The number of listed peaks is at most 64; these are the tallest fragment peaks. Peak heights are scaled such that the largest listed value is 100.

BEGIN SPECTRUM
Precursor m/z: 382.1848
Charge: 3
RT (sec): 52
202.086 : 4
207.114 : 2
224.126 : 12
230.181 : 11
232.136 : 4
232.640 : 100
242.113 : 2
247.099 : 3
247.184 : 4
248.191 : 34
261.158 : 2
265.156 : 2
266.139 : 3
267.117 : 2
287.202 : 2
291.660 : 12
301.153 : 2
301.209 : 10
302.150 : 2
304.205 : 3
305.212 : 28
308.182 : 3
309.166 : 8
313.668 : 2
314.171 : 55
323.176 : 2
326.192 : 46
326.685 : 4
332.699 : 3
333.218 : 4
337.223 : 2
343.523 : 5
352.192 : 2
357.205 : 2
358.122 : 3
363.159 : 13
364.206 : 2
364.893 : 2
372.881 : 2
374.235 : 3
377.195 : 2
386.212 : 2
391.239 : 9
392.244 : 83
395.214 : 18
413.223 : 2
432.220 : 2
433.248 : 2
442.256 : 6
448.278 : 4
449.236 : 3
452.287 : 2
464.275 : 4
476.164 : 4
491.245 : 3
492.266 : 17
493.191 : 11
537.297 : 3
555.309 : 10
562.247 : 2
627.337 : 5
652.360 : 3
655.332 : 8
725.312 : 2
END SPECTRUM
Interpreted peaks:
m/z 230.181: y(2)-H2O
m/z 242.113: int. SGP
m/z 247.099: b(3)++
m/z 248.191: y(2)
m/z 287.202: y(3)-H2O
m/z 305.212: y(3)
m/z 308.182: b(2)-H2O
m/z 309.166: b(2)-NH3
m/z 326.192: b(2)
m/z 326.685: y(6)++
m/z 374.235: y(4)-H2O
m/z 392.244: y(4)
m/z 395.214: b(3)-H3PO4
m/z 442.256: y(8)-H3PO4++
m/z 476.164: b(3)-NH3
m/z 491.245: y(8)++
m/z 492.266: b(4)-H3PO4
m/z 493.191: b(3)
m/z 537.297: y(5)-H2O
m/z 555.309: y(5)
m/z 652.360: y(6)
m/z 655.332: b(5)-H3PO4
Candidate peptides:
1. YR(+6.02)S(+79.97)PYSGPK(+4.03) | 0.90
Theoretical neutral mass: 1143.5359 Da
Matched intensity: 50%
Backbone bonds with an ion: 7 of 8
Protein match: RNA-binding protein 39 (RBM39, Q14498)
Precursor neutral mass: 1143.533 Da
Order not shown by the fragments: P8-K9

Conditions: The sample originates from Homo sapiens. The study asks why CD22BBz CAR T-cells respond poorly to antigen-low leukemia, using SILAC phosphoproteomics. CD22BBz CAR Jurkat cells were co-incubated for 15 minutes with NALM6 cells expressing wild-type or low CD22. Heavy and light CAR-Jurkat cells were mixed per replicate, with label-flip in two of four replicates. Conditions of this sample: strain: Jurkat (CD22BBz CAR clone) co-incubated with NALM6; material: cells; time: 15 min co-incubation; extract: phosphopeptides (TiO2 and Fe-NTA enrichment); fraction: high pH fraction 6. Protease for the digest: trypsin. Setup: Q Exactive HF-X, HCD.